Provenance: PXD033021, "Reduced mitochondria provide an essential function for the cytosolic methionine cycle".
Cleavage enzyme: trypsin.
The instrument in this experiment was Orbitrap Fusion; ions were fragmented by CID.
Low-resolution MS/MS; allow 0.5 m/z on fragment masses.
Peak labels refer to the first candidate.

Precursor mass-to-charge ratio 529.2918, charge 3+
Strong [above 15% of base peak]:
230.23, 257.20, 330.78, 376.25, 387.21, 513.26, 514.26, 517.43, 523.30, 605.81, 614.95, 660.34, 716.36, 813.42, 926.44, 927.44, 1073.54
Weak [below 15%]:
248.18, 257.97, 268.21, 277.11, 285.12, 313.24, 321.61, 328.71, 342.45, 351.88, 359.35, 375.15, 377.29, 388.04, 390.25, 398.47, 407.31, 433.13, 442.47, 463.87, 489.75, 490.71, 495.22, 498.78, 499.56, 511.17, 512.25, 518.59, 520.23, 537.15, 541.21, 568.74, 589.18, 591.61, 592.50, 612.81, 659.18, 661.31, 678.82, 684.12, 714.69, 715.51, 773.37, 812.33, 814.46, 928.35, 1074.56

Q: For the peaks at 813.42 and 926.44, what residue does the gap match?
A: A gap of 113.02 fits leucine or isoleucine (L/I), residue mass 113.08.

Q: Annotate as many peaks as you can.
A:
- 257.20: y2 2+
- 330.78: y3 2+
- 376.25: y1
- 377.29: y1 isotope
- 387.21: y4 2+
- 390.25: b1
- 407.31: b4 2+
- 463.87: b5 2+
- 513.26: y2
- 514.26: y2 isotope
- 523.30: parent-H2O 3+
- 537.15: b2 or b6 2+
- 605.81: b7 2+
- 660.34: y3
- 661.31: y3 isotope
- 773.37: y4
- 813.42: b4
- 814.46: b4 isotope
- 926.44: b5
- 927.44: b5 isotope
- 1073.54: b6
- 1074.56: b6 isotope

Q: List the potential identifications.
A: [+229.1629]-C[+57.0215]FFEIFHK[+229.1629]
Estimated confidence: 0.99

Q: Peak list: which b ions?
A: b1, b4, b5, b6 and b7.

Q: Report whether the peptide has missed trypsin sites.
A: None were missed.

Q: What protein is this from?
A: tRNA pseudouridine synthase A (PAPYR_9914, A0ABQ8U9Z4), residues 471 to 478.